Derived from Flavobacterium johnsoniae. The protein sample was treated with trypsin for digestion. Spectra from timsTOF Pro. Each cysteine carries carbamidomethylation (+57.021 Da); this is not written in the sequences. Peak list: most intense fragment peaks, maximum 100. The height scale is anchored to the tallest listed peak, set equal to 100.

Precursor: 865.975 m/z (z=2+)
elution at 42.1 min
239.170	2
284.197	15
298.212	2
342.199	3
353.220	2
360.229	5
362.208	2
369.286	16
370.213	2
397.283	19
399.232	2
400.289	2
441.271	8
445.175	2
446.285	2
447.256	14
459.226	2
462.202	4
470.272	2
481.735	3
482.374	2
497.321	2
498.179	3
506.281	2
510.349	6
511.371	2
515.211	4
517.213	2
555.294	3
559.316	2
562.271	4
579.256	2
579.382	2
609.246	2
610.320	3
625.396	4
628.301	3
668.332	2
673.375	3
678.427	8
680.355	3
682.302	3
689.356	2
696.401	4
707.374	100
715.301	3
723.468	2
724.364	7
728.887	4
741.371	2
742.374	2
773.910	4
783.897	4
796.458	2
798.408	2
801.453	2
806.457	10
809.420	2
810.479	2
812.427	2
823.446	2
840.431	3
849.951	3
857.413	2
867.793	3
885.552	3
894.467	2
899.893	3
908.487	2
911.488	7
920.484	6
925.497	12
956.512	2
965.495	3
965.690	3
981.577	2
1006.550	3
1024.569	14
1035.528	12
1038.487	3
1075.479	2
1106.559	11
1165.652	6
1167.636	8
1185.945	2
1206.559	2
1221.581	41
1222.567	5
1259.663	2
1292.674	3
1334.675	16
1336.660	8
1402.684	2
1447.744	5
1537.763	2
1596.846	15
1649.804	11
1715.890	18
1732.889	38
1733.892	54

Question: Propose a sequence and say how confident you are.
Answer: LAVLIDADNVPYSNVK
Chance of being right: 99%

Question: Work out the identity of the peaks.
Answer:
y3 +NVK 360.229
y4 +S 447.256
y5 +Y 610.320
y6 +P 707.374
y8 +NV 920.484
y9 +D 1035.528
y10 +A 1106.559
y11 +D 1221.581
y12 +I 1334.675
y13 +L 1447.744
y13(2+) 724.364
y14(2+) +V 773.910
y15(2+) +A 809.420
b3 +LAV 284.197
b4 +L 397.283
b6 +ID 625.396
b9 +ADN 925.497
b10 +V 1024.569
y6-H2O 689.356
b7-H2O 678.427
b9-NH3 908.487
b10-H2O 1006.550
a4 369.286
VLID internal 441.271
PYSN internal 462.202

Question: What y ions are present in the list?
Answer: y3, y4, y5, y6, y8, y9, y10, y11, y12, y13, y14 and y15.

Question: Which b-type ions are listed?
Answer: b3, b4, b6, b9 and b10.

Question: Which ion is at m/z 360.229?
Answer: The peak at m/z 360.229 belongs to y3, i.e. the last 3 residues (NVK), charge 1+.

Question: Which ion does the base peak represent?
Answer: Assignment for m/z 707.374: y6, i.e. the last 6 residues (PYSNVK), charge 1+.